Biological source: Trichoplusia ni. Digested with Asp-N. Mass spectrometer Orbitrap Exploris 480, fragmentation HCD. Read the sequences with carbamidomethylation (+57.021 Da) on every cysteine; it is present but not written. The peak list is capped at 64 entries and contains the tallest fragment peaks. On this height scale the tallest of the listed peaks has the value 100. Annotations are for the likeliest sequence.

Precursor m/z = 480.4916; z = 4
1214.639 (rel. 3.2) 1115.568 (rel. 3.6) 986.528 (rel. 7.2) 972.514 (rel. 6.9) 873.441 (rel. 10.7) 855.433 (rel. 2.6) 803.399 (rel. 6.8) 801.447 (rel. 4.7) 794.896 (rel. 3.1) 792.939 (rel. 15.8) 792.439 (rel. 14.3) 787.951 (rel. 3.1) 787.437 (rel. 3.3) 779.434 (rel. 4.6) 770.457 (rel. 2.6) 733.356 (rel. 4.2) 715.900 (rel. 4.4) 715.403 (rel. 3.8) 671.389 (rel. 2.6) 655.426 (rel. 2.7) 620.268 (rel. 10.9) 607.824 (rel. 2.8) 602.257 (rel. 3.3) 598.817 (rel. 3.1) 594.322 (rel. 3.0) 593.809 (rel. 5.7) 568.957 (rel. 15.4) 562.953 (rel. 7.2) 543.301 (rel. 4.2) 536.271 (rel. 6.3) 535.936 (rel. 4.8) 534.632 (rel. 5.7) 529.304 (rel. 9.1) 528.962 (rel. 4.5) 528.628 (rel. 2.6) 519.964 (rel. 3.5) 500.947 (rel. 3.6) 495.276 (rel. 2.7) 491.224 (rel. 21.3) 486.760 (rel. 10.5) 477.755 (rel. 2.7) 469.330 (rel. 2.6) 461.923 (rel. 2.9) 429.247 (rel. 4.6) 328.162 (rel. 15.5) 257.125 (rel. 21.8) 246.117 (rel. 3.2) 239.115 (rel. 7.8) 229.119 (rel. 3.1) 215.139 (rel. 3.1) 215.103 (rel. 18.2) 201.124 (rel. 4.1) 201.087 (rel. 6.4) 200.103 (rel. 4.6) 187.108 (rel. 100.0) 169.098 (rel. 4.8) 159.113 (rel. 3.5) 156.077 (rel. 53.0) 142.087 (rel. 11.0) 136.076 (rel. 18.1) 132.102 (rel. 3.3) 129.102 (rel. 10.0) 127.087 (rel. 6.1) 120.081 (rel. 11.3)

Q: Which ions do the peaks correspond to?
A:
m/z 156.077: y1+
m/z 257.125: y2+
m/z 328.162: y3+
m/z 491.224: y4+
m/z 246.117: y4++
m/z 620.268: y5+
m/z 733.356: y6+
m/z 803.399: y14++
m/z 535.936: y14+++
m/z 568.957: y15+++
m/z 215.103: b2+
m/z 593.809: b11++
m/z 239.115: y2-H2O+
m/z 602.257: y5-H2O+
m/z 873.441: b16-H2O++
m/z 187.108: a2+
m/z 201.124: SI internal
m/z 229.119: DL internal
m/z 136.076: imm. Y
m/z 536.271: y14+++ iso1

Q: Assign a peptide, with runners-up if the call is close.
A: DVVSIRAKDSDLEYATH, 0.99

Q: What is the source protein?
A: Ataxin-2-like protein (LOC113495904, A0A7E5VQT9), residues 102 to 118; it is shared, with other genes numbering 1.